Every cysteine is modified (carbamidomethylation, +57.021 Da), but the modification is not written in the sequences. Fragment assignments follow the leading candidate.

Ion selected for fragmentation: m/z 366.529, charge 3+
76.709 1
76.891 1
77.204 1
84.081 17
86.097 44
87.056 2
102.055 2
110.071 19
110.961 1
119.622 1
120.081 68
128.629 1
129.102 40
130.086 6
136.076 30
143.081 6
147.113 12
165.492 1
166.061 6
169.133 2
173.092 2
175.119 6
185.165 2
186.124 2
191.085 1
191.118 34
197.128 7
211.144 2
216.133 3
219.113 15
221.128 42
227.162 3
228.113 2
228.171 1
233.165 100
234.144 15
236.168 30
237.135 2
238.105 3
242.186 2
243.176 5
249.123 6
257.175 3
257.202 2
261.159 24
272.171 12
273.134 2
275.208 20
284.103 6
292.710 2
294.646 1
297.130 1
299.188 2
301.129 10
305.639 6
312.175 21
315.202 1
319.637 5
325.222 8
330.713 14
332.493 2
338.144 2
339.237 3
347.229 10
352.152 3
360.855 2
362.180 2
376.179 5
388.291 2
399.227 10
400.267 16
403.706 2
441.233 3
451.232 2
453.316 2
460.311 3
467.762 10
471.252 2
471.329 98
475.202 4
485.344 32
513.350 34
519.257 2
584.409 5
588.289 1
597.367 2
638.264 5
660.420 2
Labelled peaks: 84.08 -> imm(K-17), 86.10 -> imm(L/I), 102.06 -> imm(E), 110.07 -> imm(H), 129.10 -> y1-18, 130.09 -> y1-17, 136.08 -> imm(Y), 147.11 -> y1, 216.13 -> y2-18, 234.14 -> y2, 273.13 -> a2, 299.19 -> y5(2+), 301.13 -> b2, 312.18 -> y8(3+), 319.64 -> b5(2+), 338.14 -> int(HAE), 347.23 -> y3, 360.86 -> p-17(3+), 376.18 -> b6(2+), 399.23 -> y7(2+), 451.23 -> int(AEHL), 460.31 -> y4, 467.76 -> y8(2+), 475.20 -> int(HAEH), 597.37 -> y5, 638.26 -> b5
Hits:
1. YHAEHLLSK | secure, 99%
Elemental formula: C50H76N14O14; Monoisotopic mass: 1096.5665 Da; Matched intensity: 30%; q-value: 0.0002; Organism: Psylliodes chrysocephalus; Neutral mass: 1096.565 Da

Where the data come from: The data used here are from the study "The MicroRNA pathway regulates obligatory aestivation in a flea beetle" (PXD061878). Material from Psylliodes chrysocephalus was analysed. The sample: material: whole body, adult females (pool of 4). The peptides come from proteins digested with trypsin. Run on Q Exactive, fragmented with HCD.